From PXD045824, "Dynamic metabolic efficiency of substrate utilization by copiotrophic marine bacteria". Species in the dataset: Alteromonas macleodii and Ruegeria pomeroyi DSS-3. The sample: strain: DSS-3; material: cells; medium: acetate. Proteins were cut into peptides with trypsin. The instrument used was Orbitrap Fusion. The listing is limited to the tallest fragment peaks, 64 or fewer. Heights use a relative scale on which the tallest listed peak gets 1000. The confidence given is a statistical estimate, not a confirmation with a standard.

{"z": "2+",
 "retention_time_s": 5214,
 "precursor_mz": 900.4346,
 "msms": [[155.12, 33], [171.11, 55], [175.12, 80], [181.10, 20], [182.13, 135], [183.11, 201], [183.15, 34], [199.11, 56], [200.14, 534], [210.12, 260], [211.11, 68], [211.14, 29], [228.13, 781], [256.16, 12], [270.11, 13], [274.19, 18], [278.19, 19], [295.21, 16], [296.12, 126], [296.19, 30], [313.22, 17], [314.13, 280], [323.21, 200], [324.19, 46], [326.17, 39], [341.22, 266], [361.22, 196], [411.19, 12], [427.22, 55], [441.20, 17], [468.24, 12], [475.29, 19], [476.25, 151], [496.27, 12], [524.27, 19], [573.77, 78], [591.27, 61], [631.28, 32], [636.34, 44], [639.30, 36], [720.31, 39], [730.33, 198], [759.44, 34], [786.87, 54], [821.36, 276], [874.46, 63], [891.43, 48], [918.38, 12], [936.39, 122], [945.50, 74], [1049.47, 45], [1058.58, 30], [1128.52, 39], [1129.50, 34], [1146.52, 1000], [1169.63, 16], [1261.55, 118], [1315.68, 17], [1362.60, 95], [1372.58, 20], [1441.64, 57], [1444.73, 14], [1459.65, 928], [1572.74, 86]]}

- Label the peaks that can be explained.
  175.12: y1 +R
274.19: y2 +V
361.22: y3 +S
476.25: y4 +D
591.27: y5 +D
720.31: y6 +E
821.36: y7 +T
936.39: y8 +D
1049.47: y9 +L
1146.52: y10 +P
573.77: y10++
1261.55: y11 +D
631.28: y11++
1362.60: y12 +T
1459.65: y13 +P
730.33: y13++
1572.74: y14 +I
786.87: y14++
228.13: b2 +QV
341.22: b3 +I
918.38: y8-H2O
1128.52: y10-H2O
1129.50: y10-NH3
1441.64: y13-H2O
210.12: b2-H2O
211.11: b2-NH3
323.21: b3-H2O
636.34: b6-H2O
200.14: a2
313.22: a3
891.43: precursor-H2O++
171.11: internal PT-CO
181.10: internal PT-H2O
183.15: internal IP-CO
199.11: internal PT
211.14: internal IP
296.12: internal PTD-H2O
314.13: internal PTD
326.17: internal DPL
411.19: internal PTDP
427.22: internal IPTD
441.20: internal DPLD
524.27: internal PTDPL
639.30: internal PTDPLD

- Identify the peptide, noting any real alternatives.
  QVIPTDPLDTEDDSVR - near certain

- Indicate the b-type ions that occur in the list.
  b2 and b3.

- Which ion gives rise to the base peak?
  Identity of m/z 1146.52: y10 - the last 10 residues (PLDTEDDSVR), charge 1+.

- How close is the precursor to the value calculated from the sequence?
  The theoretical m/z is 900.4365, which gives an error of -2.1 ppm.

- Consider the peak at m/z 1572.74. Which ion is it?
  At m/z 1572.74 the ion is y14, which denotes the last 14 residues (IPTDPLDTEDDSVR), charge 1+.